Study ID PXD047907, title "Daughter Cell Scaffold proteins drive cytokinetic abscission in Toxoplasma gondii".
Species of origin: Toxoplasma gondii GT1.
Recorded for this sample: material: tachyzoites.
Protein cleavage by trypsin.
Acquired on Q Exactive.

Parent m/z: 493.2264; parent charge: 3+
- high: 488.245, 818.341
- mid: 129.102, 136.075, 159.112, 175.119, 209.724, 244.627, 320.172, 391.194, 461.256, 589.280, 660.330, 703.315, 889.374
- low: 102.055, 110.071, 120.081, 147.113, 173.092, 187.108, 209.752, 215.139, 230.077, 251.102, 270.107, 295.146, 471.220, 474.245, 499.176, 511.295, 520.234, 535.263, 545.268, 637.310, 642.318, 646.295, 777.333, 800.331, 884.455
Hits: {"RYPGDGGDATPSER": 0.99}
Modified residues: none
Chemical formula: C60H92N20O24
Precursor mass error: -1.3 ppm
Intensity explained: 66%
Backbone bonds with an ion: 9 of 13
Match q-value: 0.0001
Protein: RNA recognition motif-containing protein (TGGT1_265250, S7UGW5)
Protein's organism: Toxoplasma gondii
Neutral mass: 1476.657 Da
Fragment ions:
imm E	102.055
imm Y	136.075
internal-AT	173.092
y1	175.119
internal-GDG	230.077
y4(2+)	244.627
internal-PGD	270.107
b2	320.172
y3	391.194
y4-NH3	471.220
b4	474.245
y4	488.245
internal-PGDGGD	499.176
y6-H2O	642.318
b6	646.295
y6	660.330
b7	703.315
b8-H2O	800.331
b8	818.341
b9	889.374